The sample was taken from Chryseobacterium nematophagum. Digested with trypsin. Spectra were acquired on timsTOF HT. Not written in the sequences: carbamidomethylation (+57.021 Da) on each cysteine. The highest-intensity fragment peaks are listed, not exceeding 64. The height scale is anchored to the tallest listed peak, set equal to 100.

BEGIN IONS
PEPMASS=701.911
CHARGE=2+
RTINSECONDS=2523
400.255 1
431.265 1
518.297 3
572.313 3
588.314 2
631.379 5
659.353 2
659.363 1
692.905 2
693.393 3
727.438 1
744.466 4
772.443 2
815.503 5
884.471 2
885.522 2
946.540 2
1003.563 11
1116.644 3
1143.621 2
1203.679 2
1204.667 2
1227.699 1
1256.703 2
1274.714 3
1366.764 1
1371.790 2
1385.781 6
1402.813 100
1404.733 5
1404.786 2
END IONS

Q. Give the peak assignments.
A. 400.255 b4; 431.265 y4; 518.297 y5; 572.313 b12(2+); 588.314 b6; 631.379 y6; 659.353 b7; 692.905 precursor-H2O(2+); 693.393 precursor-NH3(2+); 727.438 y7-NH3; 744.466 y7; 772.443 b8; 815.503 y8; 885.522 b9; 946.540 y9; 1003.563 y10; 1116.644 y11; 1143.621 b12; 1203.679 y12; 1256.703 b13; 1274.714 y13; 1402.813 precursor

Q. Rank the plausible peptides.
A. KASLGMAILSNGLK
Estimated confidence: high
Next best: none found

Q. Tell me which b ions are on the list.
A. b4, b6, b7, b8, b9, b12 and b13.

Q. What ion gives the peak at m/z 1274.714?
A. Ion y13 is the peak at m/z 1274.714: the last 13 residues (ASLGMAILSNGLK), charge 1+.